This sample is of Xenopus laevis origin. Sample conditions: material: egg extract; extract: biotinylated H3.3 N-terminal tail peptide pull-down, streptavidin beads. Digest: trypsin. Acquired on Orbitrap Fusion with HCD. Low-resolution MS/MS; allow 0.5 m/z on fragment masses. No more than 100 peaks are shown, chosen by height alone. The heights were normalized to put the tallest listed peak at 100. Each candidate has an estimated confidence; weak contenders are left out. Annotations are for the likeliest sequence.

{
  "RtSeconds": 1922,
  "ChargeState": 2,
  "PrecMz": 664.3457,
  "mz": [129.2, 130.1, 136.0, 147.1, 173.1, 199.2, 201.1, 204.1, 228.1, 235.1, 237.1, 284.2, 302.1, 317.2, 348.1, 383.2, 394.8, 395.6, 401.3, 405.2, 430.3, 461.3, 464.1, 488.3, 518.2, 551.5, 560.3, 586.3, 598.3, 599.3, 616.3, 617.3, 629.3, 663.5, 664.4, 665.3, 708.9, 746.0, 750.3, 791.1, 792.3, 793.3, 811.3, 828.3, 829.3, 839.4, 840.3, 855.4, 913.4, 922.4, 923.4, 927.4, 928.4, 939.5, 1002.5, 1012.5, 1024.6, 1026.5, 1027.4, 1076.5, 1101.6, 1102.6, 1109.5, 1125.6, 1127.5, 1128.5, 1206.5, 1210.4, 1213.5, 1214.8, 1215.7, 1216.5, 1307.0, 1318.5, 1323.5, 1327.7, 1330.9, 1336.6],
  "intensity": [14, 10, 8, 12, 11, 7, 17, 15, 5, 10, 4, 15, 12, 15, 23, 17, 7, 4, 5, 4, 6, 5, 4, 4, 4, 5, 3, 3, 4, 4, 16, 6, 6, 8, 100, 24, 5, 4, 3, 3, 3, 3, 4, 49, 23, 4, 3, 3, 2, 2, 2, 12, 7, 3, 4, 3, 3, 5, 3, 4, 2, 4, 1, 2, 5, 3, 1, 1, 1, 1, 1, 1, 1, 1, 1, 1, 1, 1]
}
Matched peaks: 488.3 y(4); 616.3 y(5) +Q; 828.3 y(7) +PD; 927.4 y(8) +V; 464.1 y(8)^2; 1026.5 y(9) +V; 1127.5 y(10) +T; 201.1 b(2) +SI; 302.1 b(3) +T; 401.3 b(4) +V; 1024.6 b(10); 598.3 y(5)-H2O; 599.3 y(5)-NH3; 811.3 y(7)-NH3; 1109.5 y(10)-H2O; 284.2 b(3)-H2O; 383.2 b(4)-H2O; 173.1 a(2); 1125.6 a(11); 617.3 y(5) 13C; 829.3 y(7) 13C; 928.4 y(8) 13C; 1027.4 y(9) 13C; 1128.5 y(10) 13C
Likeliest peptide: SITVVPDQPSER
Match probability: 99%
Competing matches: none
Modifications: none
Calculated monoisotopic mass: 1326.6779 Da
Error: -0.8 ppm
Explained intensity: 39%
Cleavages seen: 7 of 11
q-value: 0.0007
Protein match: UPF0415 protein C7orf25 homolog (Q08AW5)
Residues: 336-347
Species: Xenopus laevis
Measured neutral mass: 1326.677 Da
Order not shown by the fragments: S1-I2, P6-D7, P9-S10, E11-R12